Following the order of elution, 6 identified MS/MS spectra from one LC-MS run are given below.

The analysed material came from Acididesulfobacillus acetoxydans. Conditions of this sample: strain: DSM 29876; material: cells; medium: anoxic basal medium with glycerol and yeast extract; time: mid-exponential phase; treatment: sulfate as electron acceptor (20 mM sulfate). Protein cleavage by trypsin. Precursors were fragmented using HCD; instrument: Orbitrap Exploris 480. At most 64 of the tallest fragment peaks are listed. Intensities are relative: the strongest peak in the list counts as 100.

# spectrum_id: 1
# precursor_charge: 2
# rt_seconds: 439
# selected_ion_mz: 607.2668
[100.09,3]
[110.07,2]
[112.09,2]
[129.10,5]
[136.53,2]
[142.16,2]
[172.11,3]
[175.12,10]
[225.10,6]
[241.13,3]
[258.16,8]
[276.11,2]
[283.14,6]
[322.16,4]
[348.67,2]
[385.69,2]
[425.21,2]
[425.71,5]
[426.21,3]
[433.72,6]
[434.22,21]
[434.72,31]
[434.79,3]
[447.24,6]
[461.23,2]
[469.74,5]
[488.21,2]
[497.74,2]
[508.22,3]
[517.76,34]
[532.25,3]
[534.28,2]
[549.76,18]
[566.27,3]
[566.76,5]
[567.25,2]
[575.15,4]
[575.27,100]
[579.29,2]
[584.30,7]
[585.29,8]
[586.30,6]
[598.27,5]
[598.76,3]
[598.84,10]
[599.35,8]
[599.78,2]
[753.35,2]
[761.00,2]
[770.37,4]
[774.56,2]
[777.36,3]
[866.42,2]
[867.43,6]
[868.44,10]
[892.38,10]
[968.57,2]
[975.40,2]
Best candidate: DSREQFEM(ox)R
ID confidence: 0.90
Fragment assignments: 112.09 -> immonium R-NH3, 175.12 -> y1, 258.16 -> y2-CH4SO, 322.16 -> y2, 488.21 -> b4, 517.76 -> y8-CH4SO 2+, 549.76 -> y8 2+, 575.27 -> prec-CH4SO 2+, 598.27 -> y4, 598.76 -> prec-NH3 2+, 892.38 -> b7

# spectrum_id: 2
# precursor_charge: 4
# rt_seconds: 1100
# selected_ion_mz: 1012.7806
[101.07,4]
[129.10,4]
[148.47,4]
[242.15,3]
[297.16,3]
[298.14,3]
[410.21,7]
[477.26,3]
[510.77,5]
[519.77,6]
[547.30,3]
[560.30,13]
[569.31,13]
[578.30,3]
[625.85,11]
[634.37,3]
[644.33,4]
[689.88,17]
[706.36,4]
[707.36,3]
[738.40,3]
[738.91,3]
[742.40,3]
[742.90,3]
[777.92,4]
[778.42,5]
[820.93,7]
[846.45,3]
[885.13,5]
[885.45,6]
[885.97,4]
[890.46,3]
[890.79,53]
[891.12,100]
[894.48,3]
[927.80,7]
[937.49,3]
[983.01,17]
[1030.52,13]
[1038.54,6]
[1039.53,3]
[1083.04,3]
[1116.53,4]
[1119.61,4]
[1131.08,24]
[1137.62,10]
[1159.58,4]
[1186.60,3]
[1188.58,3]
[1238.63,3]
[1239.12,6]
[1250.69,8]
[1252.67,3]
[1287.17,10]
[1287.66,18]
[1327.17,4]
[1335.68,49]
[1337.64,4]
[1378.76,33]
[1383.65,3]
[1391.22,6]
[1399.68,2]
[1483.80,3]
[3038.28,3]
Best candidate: KNPHPVTYTVIQPPSQPAQPSPEAPVKEPSPTAQASSGK
ID confidence: 0.90
Fragment assignments: 101.07 -> immonium Q, 129.10 -> y1-H2O, 242.15 -> internal-IQ, 297.16 -> internal-QPA, 298.14 -> internal-PEA, 410.21 -> internal-QPPS, 477.26 -> b4, 510.77 -> b9-H2O 2+, 519.77 -> b9 2+, 560.30 -> b10-H2O 2+, 569.31 -> b10 2+, 625.85 -> b11 2+, 644.33 -> y13 2+, 689.88 -> b12 2+, 738.40 -> b13 2+, 742.40 -> y15 2+, 742.90 -> y15 2+ M+1, 777.92 -> y16 2+, 778.42 -> b14-NH3 2+, 846.45 -> y9, 885.97 -> b16-NH3 2+, 890.79 -> y27 3+, 891.12 -> y27 3+ M+1, 894.48 -> b16 2+, 937.49 -> b8, 983.01 -> y20 2+, 1030.52 -> y11, 1038.54 -> b9, 1119.61 -> b10-H2O, 1131.08 -> y23 2+, 1137.62 -> b10, 1159.58 -> y12, 1186.60 -> y24-NH3 2+, 1238.63 -> y25 2+, 1239.12 -> b23-NH3 2+, 1250.69 -> b11, 1287.17 -> y26 2+, 1287.66 -> y13, 1327.17 -> y27-NH3 2+, 1335.68 -> y27 2+, 1378.76 -> b12, 1391.22 -> y28-NH3 2+, 1399.68 -> y28 2+, 1483.80 -> y15

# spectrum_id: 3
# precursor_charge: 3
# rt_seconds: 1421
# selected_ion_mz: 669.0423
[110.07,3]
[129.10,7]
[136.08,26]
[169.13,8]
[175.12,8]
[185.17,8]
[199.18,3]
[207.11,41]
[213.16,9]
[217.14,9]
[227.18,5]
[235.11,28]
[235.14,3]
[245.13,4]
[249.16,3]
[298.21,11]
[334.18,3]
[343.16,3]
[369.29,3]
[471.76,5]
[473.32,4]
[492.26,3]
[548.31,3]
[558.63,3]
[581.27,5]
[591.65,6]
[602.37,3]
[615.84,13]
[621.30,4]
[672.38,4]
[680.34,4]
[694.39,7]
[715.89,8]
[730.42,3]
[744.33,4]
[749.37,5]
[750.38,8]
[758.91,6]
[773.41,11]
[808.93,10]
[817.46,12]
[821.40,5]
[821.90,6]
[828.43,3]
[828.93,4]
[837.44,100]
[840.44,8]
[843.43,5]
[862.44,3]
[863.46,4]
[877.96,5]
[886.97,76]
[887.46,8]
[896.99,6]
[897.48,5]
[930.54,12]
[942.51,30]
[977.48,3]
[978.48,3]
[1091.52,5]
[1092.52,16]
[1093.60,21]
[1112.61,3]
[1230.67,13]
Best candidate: VLLYEGGNQELLKTAQTK
ID confidence: 0.90
Fragment assignments: 129.10 -> y1-H2O, 136.08 -> immonium Y, 185.17 -> a2, 213.16 -> b2, 548.31 -> y5, 694.39 -> y13 2+, 758.91 -> y14 2+, 828.43 -> b8-H2O, 840.44 -> y15 2+, 896.99 -> y16 2+
Looks chimeric with: AYVGADSLHYLSQEGLKR, 3+, precursor 669.69. Ions: 175.12 -> y1, 235.11 -> b2, 334.18 -> b3, 473.32 -> y4, 602.37 -> y5, 730.42 -> y6, 817.46 -> y7, 930.54 -> y8, 1230.67 -> y10

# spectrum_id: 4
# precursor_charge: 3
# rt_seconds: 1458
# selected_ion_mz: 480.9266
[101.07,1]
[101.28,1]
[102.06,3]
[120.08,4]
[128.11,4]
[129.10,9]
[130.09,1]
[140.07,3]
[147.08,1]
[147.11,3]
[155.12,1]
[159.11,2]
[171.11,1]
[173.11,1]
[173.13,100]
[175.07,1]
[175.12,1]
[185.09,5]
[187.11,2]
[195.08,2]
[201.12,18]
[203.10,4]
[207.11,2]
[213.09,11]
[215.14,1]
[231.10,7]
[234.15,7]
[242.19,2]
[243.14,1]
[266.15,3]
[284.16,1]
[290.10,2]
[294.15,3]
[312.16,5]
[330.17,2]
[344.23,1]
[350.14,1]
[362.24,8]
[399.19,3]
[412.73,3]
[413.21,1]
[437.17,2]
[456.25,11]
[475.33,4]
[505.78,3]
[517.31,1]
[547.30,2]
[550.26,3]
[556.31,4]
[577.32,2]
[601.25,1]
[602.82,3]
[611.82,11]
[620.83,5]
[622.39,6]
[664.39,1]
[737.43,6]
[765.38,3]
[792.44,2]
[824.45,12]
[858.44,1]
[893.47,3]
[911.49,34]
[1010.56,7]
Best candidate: SIETVSSDFLKSK
ID confidence: 0.99
Fragment assignments: 102.06 -> immonium E, 120.08 -> immonium F, 129.10 -> y1-H2O, 130.09 -> y1-NH3, 147.08 -> internal-SS-CO, 147.11 -> y1, 159.11 -> internal-VS-CO, 173.11 -> y3-NH3 2+, 173.13 -> a2, 175.07 -> internal-SS, 187.11 -> internal-VS, 201.12 -> b2, 203.10 -> internal-ET-CO, 213.09 -> internal-ET-H2O, 215.14 -> internal-IE-CO, 231.10 -> internal-ET, 234.15 -> y2, 242.19 -> internal-LK, 243.14 -> internal-IE, 290.10 -> internal-SSD, 312.16 -> b3-H2O, 330.17 -> b3, 344.23 -> y3-H2O, 350.14 -> internal-SDF, 362.24 -> y3, 412.73 -> y7 2+, 456.25 -> y8 2+, 475.33 -> y4, 505.78 -> y9 2+, 547.30 -> y10-H2O 2+, 556.31 -> y10 2+, 611.82 -> y11-H2O 2+, 620.83 -> y11 2+, 622.39 -> y5, 737.43 -> y6, 824.45 -> y7, 911.49 -> y8, 1010.56 -> y9

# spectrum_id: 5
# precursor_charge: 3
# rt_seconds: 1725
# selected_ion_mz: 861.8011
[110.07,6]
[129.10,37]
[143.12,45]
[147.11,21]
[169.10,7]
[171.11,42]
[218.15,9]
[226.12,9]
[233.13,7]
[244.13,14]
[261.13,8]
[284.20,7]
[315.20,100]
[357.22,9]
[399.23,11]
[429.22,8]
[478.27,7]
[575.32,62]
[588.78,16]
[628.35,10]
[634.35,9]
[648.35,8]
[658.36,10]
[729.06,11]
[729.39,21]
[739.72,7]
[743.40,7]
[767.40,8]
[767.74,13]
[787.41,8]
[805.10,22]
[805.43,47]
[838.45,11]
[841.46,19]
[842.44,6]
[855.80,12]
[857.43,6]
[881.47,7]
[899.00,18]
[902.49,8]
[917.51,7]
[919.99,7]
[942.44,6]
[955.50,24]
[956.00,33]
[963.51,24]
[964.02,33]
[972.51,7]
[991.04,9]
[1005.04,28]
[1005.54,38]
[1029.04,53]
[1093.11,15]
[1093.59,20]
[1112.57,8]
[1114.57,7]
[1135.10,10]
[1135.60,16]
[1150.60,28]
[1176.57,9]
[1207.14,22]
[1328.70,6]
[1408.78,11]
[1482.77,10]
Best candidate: AVLDKMEAQLRPVETPMVPYPAK
ID confidence: 0.99
Fragment assignments: 129.10 -> y1-H2O, 143.12 -> a2, 147.11 -> y1, 169.10 -> internal-PA, 171.11 -> b2, 218.15 -> y2, 233.13 -> internal-PY-CO, 244.13 -> internal-DK, 261.13 -> internal-PY, 284.20 -> b3, 315.20 -> y3, 357.22 -> internal-LDK, 399.23 -> b4, 429.22 -> internal-TPMV, 478.27 -> y4, 575.32 -> y5, 628.35 -> b11 2+, 658.36 -> b6, 787.41 -> b7, 805.43 -> y7, 841.46 -> b15 2+, 855.80 -> prec-H2O 3+, 881.47 -> b16-NH3 2+, 899.00 -> y16 2+, 902.49 -> y8, 955.50 -> b17 2+, 956.00 -> b17 2+ M+1, 963.51 -> y17 2+, 1005.04 -> b18 2+, 1005.54 -> b18 2+ M+1, 1029.04 -> y18 2+, 1114.57 -> y10-H2O, 1135.10 -> b20 2+, 1135.60 -> b20 2+ M+1, 1150.60 -> y20 2+, 1207.14 -> y21 2+, 1328.70 -> y12

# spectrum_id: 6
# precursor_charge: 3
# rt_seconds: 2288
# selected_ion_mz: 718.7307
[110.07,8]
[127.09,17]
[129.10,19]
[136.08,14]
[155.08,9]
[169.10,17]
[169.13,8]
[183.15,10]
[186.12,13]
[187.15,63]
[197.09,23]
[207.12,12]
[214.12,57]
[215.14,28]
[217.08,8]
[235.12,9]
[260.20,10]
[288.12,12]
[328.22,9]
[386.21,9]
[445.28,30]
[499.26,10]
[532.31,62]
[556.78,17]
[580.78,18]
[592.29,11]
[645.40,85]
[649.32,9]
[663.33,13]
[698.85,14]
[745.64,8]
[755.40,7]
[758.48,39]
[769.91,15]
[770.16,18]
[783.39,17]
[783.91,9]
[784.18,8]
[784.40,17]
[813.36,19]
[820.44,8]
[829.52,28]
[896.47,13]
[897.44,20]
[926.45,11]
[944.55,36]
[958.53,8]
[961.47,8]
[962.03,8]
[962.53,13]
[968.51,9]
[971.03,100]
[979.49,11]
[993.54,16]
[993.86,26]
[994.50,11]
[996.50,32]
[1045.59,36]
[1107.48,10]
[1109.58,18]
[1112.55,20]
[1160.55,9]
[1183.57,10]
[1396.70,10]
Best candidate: VNPDRPMSVLTDAILSGQLK
ID confidence: 0.99
Fragment assignments: 129.10 -> y1-H2O, 186.12 -> a2, 197.09 -> b2-NH3, 214.12 -> b2, 217.08 -> internal-TD, 260.20 -> y2, 288.12 -> internal-TDA, 386.21 -> internal-LSGQ, 445.28 -> y4, 532.31 -> y5, 645.40 -> y6, 663.33 -> b12 2+, 698.85 -> b13 2+, 755.40 -> b14 2+, 758.48 -> y7, 829.52 -> y8, 944.55 -> y9, 962.03 -> y18-H2O 2+, 962.53 -> y18-NH3 2+, 971.03 -> y18 2+, 996.50 -> b9, 1045.59 -> y10, 1109.58 -> b10, 1396.70 -> b13
Looks chimeric with: TILMGPPGAGKGTQAAVLVDRFHIPHISTGDMFR, 5+, precursor 718.98. Ions: 215.14 -> b2, 328.22 -> b3, 813.36 -> y7, 926.45 -> y8, 1160.55 -> y10